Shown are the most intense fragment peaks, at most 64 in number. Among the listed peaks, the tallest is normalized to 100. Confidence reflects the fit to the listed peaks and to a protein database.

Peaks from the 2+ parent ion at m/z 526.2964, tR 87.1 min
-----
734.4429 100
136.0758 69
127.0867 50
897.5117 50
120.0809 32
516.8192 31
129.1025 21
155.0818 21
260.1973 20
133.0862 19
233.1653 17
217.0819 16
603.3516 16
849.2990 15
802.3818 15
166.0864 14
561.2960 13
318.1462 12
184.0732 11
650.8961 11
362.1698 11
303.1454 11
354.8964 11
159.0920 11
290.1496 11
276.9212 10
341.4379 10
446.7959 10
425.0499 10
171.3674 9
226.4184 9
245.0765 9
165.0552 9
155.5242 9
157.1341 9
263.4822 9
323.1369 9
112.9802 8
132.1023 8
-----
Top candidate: GPYPYTLKL, probability 95%
Modified residues: none
Monoisotopic mass: 1050.5750 Da
Matched intensity: 50%
Backbone bonds with an ion: 4 of 8
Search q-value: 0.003
Residues the ladder does not order: G1-P2, P4-L7
Peak labels: y(6) (734.44), immonium Y (136.08), a(2) (127.09), y(7) (897.51), b(2) (155.08), y(2) (260.20), internal PYTLK (603.35), b(3) (318.15), internal PYT (362.17), a(3) (290.15), y(1) (132.10)

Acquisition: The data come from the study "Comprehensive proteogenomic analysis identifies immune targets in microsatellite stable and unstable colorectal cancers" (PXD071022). Taxon: Homo sapiens. Sample conditions: material: primary tumor tissue (rectum); clinical group: rectum adenocarcinoma; extract: HLA class I peptides (W6/32 immunoprecipitation). Which protease was used? None; the peptides were measured undigested. What were the spectra measured on? Orbitrap Ascend.